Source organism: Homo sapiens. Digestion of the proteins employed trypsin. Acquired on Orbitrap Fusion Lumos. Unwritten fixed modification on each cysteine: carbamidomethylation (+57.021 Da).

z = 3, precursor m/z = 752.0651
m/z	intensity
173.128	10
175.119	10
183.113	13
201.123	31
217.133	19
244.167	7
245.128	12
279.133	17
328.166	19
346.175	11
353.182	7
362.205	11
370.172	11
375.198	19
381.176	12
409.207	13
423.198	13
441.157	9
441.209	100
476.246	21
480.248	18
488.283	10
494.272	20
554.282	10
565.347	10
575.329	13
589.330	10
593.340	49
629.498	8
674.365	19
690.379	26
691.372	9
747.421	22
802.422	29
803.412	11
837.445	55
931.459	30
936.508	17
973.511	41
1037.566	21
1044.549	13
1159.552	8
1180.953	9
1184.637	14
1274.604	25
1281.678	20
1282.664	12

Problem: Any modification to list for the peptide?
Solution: The answer is no.

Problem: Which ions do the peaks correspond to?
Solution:
| m/z | ion |
|---|---|
| 362.21 | y4 |
| 476.25 | y5 |
| 589.33 | y6 |
| 690.38 | y7 |
| 837.45 | y8 |
| 936.51 | y9 |
| 1037.57 | y10 |
| 1184.64 | y11 |
| 1281.68 | y12 |
| 201.12 | b2 |
| 494.27 | b5 |
| 593.34 | b6 |
| 747.42 | b8 |
| 973.51 | b10 |
| 183.11 | b2-H2O |
| 575.33 | b6-H2O |
| 173.13 | a2 |
| 565.35 | a6 |
| 217.13 | internal PF-CO |
| 245.13 | internal PF |
| 328.17 | internal PFT-H2O |
| 346.18 | internal PFT |
| 381.18 | internal PGPE |

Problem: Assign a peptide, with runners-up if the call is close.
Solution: VTVHGVPGPEPFTVFTINGGTK
Confidence: very strong, 99%
Likely co-fragmented peptide: EVDDLEQWIAER, 2+, precursor 751.86. Ions: y1 175.12, y3 375.20, y4 488.28, y5 674.37, y6 802.42, y7 931.46, y8 1044.55, y10 1274.60